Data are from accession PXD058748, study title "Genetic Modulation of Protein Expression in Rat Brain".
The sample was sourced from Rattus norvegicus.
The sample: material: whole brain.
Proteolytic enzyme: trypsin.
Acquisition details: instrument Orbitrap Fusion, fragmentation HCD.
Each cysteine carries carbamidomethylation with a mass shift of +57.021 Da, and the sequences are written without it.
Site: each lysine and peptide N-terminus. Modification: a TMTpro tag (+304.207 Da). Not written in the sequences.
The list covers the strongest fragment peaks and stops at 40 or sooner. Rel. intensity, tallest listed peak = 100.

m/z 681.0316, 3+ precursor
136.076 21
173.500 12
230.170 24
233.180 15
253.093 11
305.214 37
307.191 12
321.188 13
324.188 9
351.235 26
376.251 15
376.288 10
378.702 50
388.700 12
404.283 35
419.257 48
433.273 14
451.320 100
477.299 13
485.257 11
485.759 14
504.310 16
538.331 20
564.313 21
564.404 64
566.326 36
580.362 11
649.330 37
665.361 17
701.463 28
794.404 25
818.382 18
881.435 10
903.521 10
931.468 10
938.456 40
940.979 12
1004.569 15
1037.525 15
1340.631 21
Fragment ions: 451.320 is y1 +K, 564.404 is y2 +L, 701.463 is y3 +H, 351.235 is y3++, 903.521 is y5 +SD, 1004.569 is y6 +T, 404.283 is b1 +V, 564.313 is b2 +C, 665.361 is b3 +T, 794.404 is b4 +E, 881.435 is b5 +S, 938.456 is b6 +G, 1037.525 is b7 +V, 1340.631 is b10 +TSD, 376.288 is a1, 253.093 is int. DH, 305.214 is whole tag
Leading candidate: VCTESGVTSDHLK [very high, 99%]
Mods: only the fixed ones
Monoisotopic mass: 2040.0807 Da
Mass error: -3.8 ppm
Explained intensity: 52%
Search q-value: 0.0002
From protein: SET binding factor 1 (Sbf1, M0RAP5)
Location: 837-849
Species: Rattus norvegicus
Observed mass: 2040.073 Da